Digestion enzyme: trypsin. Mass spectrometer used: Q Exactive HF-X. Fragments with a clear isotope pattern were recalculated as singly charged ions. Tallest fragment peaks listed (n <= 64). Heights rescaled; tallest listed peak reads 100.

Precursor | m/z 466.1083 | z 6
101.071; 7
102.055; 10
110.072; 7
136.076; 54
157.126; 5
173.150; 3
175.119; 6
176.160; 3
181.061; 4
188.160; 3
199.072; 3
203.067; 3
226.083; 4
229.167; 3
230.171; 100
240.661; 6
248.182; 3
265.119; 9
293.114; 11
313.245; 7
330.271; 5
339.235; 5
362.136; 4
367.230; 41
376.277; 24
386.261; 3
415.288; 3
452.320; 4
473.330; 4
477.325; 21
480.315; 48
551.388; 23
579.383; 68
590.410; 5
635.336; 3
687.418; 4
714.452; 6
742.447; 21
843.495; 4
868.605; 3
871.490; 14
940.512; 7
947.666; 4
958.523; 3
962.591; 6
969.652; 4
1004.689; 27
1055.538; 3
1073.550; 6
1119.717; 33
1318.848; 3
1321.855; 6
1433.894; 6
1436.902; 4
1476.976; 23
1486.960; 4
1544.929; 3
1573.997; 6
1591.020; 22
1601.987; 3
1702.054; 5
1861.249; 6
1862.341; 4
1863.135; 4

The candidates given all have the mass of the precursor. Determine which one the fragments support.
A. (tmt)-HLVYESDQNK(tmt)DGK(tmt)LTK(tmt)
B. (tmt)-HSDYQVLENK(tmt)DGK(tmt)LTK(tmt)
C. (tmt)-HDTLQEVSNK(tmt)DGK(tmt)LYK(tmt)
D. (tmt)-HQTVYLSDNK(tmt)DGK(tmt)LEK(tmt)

A - (tmt)-HLVYESDQNK(tmt)DGK(tmt)LTK(tmt). b and y ions matched to peaks: 16 for A, 10 for B, 2 for C and 2 for D.

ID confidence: 99%
Assignments:
m/z 230.171: intact tag
m/z 579.383: b3
m/z 136.076: imm(Y)
m/z 480.315: b2
m/z 367.230: b1
m/z 1119.717: y6
m/z 1004.689: y5
m/z 376.277: y1
m/z 551.388: a3
m/z 1476.976: y7
m/z 1591.020: y8
m/z 477.325: y2
m/z 742.447: b4
m/z 871.490: b5
m/z 293.114: int(YE)
m/z 102.055: imm(E)
m/z 265.119: int(YE-CO)
m/z 110.072: imm(H)
m/z 101.071: imm(Q)
m/z 940.512: b6-H2O
m/z 1573.997: y8-NH3
m/z 240.661: b2^2+
m/z 1073.550: b7
m/z 714.452: a4
m/z 1702.054: y9-NH3
m/z 590.410: y3
m/z 339.235: a1
m/z 947.666: y4
m/z 843.495: a5
m/z 452.320: a2
m/z 203.067: int(SD)
m/z 415.288: int(GK(tmt))
m/z 1055.538: b7-H2O
m/z 958.523: b6